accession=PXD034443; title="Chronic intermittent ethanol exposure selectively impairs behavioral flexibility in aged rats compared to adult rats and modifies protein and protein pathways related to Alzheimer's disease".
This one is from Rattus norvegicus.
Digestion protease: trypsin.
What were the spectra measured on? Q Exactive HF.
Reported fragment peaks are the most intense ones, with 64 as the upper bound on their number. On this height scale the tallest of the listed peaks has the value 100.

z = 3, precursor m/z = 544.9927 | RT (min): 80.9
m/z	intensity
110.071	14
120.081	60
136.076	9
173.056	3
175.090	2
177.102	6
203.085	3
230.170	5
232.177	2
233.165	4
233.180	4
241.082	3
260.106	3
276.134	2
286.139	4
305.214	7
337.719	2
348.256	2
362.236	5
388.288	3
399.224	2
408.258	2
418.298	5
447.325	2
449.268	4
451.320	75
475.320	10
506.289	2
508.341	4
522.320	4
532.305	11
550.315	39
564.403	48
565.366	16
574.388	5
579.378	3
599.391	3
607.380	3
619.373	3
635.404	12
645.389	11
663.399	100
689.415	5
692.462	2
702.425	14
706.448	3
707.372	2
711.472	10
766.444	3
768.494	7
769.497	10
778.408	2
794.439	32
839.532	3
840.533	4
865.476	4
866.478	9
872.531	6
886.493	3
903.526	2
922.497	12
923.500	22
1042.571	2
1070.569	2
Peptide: [+304.2071]-GSTLMAGFLK[+304.2071]
ID confidence: very high, 99%
Formula: C62[13C]14H127N13[15N]4O19S
Calculated mass: 1631.9566 Da
Share of listed intensity explained: 69%
Neutral mass: 1631.956 Da
Stretches of unproven order: none
Ion assignments: 120.081 -> imm F | 175.090 -> internal-MA-28 | 203.085 -> internal-MA | 260.106 -> internal-MAG | 276.134 -> internal-AGF | 305.214 -> whole tag | 362.236 -> b_1 | 449.268 -> b_2 | 451.320 -> y_1 | 522.320 -> a_3 | 532.305 -> b_3-18 | 550.315 -> b_3 | 564.403 -> y_2 | 635.404 -> a_4 | 645.389 -> b_4-18 | 663.399 -> b_4 | 711.472 -> y_3 | 766.444 -> a_5 | 768.494 -> y_4 | 794.439 -> b_5 | 839.532 -> y_5 | 865.476 -> b_6 | 922.497 -> b_7